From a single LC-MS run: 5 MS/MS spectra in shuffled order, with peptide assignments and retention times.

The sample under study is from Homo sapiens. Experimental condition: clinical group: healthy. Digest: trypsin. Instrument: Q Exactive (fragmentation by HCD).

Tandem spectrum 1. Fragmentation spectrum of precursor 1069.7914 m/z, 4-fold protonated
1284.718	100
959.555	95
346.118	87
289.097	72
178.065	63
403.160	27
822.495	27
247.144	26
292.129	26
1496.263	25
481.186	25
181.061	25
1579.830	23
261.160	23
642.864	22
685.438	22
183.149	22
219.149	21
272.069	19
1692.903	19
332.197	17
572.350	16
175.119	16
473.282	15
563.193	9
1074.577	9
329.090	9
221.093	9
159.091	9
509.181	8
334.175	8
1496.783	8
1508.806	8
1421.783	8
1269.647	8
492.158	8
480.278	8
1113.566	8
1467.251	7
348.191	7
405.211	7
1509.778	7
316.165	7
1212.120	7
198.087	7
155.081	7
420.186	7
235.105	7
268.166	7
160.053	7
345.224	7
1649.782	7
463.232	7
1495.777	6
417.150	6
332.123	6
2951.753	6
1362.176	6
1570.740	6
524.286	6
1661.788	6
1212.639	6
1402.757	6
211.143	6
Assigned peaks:
internal GP	155.081
immonium W	159.091
y1	175.119
internal PI-CO	183.149
internal PI	211.143
internal FV-CO	219.149
internal GY	221.093
internal YA	235.105
internal FV	247.144
internal LF	261.160
internal LGP	268.166
b2-NH3	272.069
b2	289.097
internal GYA	292.129
internal VFS-H2O	316.165
b3-NH3	329.090
internal ALF	332.197
internal VFS	334.175
y3	345.224
b3	346.118
internal YAL	348.191
internal GYAL	405.211
internal QGYA	420.186
internal HPLD	463.232
y4	473.282
y8++	480.278
a4	481.186
b4-NH3	492.158
b4	509.181
b5-NH3	563.193
y5	572.350
y11++	642.864
y6	685.438
y7	822.495
y8	959.555
y9	1074.577
y11	1284.718
y23++	1362.176
y12	1421.783
y25++	1467.251
y26++	1495.777
y13	1508.806
y14	1579.830
Best match: C[Carbamidomethyl]QGYALFVFSLGPIWDDKELEDLASHPLDHHLVQLGR - very strong, 99%
Recorded at 54.5 min

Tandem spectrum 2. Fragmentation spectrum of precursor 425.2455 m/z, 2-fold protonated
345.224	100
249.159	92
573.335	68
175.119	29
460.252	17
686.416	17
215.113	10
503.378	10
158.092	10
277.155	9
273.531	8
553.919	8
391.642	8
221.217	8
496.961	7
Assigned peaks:
y1-NH3	158.092
y1	175.119
a2	249.159
b2	277.155
y4	460.252
y5	573.335
y6	686.416
Best match: YLIAVDR - very strong, 98%
Recorded at 35.8 min

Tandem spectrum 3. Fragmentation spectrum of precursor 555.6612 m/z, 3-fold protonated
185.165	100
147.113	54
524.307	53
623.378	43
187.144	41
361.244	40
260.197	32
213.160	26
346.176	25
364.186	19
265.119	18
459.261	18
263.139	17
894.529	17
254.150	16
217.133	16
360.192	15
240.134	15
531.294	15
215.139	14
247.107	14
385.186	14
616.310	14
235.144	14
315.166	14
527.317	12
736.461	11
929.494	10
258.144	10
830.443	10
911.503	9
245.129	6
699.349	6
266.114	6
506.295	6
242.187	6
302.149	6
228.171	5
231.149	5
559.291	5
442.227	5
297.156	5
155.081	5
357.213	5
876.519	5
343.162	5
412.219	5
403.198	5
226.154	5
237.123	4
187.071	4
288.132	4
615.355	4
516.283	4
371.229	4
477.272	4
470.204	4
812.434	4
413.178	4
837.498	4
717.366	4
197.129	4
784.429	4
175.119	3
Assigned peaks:
y1	147.113
internal GP	155.081
a2	185.165
internal EG	187.071
internal TL-CO	187.144
internal TL-H2O	197.129
b2	213.160
internal TL	215.139
internal PF-CO	217.133
internal VK	228.171
internal VY-CO	235.144
internal YT-CO	237.123
internal KE-H2O	240.134
y2-H2O	242.187
internal PF	245.129
internal YT-H2O	247.107
internal KE	258.144
y2	260.197
internal VY	263.139
internal YT	265.119
internal KEG-H2O	297.156
internal GPF	302.149
internal KEG	315.166
internal VYT-H2O	346.176
internal VKE	357.213
y3	361.244
internal VYT	364.186
internal GTLV	371.229
internal PFGT	403.198
internal KEGP	412.219
internal TLVY	477.272
y4-H2O	506.295
internal PFGTL	516.283
y4	524.307
b5	527.317
y5	623.378
y6	736.461
y8-H2O	876.519
y8	894.529
b9-H2O	911.503
Best match: LVKEGPFGTLVYTIK - very strong, 99%
Recorded at 38.8 min

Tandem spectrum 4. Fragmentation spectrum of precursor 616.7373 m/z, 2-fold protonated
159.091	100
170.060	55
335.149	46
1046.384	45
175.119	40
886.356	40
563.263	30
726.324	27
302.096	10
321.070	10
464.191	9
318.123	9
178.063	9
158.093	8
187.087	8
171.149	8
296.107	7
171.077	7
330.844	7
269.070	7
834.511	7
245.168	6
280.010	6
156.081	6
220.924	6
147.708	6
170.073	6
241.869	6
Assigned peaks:
y1-NH3	158.093
immonium W	159.091
y1	175.119
y2-NH3	318.123
internal C[Carbamidomethyl]C[Carbamidomethyl]	321.070
y2	335.149
y3	464.191
y4	563.263
y5	726.324
y6	886.356
y7	1046.384
Best match: WC[Carbamidomethyl]C[Carbamidomethyl]YVEC[Carbamidomethyl]R - very strong, 99%
Recorded at 26.7 min

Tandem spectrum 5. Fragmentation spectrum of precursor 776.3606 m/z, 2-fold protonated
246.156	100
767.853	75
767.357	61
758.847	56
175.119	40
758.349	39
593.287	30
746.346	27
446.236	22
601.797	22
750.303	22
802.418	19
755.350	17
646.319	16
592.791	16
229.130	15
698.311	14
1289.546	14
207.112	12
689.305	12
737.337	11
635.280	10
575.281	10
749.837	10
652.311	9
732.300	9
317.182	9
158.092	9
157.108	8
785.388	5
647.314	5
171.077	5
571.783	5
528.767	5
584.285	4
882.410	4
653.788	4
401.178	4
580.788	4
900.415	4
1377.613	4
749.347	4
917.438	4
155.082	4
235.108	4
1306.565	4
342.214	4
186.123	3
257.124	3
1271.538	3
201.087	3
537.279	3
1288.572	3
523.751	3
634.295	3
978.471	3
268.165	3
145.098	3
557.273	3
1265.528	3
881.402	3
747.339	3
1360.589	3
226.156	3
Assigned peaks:
y1-H2O	157.108
y1-NH3	158.092
y1	175.119
internal AE	201.087
a2	207.112
y2-NH3	229.130
b2	235.108
y2	246.156
internal DER	401.178
y4	446.236
y9-NH3++	528.767
y9++	537.279
y5-H2O	557.273
y5	575.281
y10-H2O++	592.791
y10-NH3++	593.287
y10++	601.797
b5	635.280
y6	646.319
b11++	653.788
b12++	689.305
b6-H2O	732.300
b6	750.303
prec-H2O++	767.357
prec-NH3++	767.853
y7-NH3	785.388
y7	802.418
y8-NH3	900.415
y8	917.438
b11-NH3	1289.546
b11	1306.565
b12-NH3	1360.589
b12	1377.613
Best match: YADERDRAEAEAR - very strong, 99%
Recorded at 13.5 min